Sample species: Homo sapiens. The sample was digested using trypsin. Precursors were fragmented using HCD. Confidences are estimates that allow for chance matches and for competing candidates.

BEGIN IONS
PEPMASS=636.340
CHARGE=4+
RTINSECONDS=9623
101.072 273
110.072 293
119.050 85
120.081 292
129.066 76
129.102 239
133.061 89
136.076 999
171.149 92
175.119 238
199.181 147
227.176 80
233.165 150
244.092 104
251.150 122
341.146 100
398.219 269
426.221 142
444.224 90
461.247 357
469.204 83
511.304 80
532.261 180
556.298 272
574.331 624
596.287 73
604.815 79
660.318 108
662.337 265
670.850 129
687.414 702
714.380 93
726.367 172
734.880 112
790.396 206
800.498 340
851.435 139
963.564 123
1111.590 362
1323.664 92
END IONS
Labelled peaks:
mz,ion
175.12,y1
461.25,y4
574.33,y5
687.41,y6
800.50,y7
963.56,y8
398.22,b3
511.30,b4
1111.59,b9
556.30,b9++
1323.66,b11
662.34,b11++
726.37,b12++
790.40,b13++
444.22,y4-NH3
233.17,a2
199.18,int LL-CO
227.18,int LL
244.09,int DQ
251.15,int IH
341.15,int PDQ
469.20,int PDQQ
101.07,Q immonium
110.07,H immonium
120.08,F immonium
136.08,Y immonium
Top candidate: FIHLLRSEDPDQQYLILNTAR - almost certain
Modifications: none
Chemical formula: C114H180N32O34
Calculated monoisotopic mass: 2541.3340 Da
Bond coverage: 11 of 20
Protein match: Vacuolar protein sorting-associated protein 35 (VPS35, Q96QK1)
Location: 494-514
Species: Homo sapiens
Neutral mass: 2541.331 Da
Order not shown by the fragments: F1-H3, L5-D9, P10-D11, N18-A20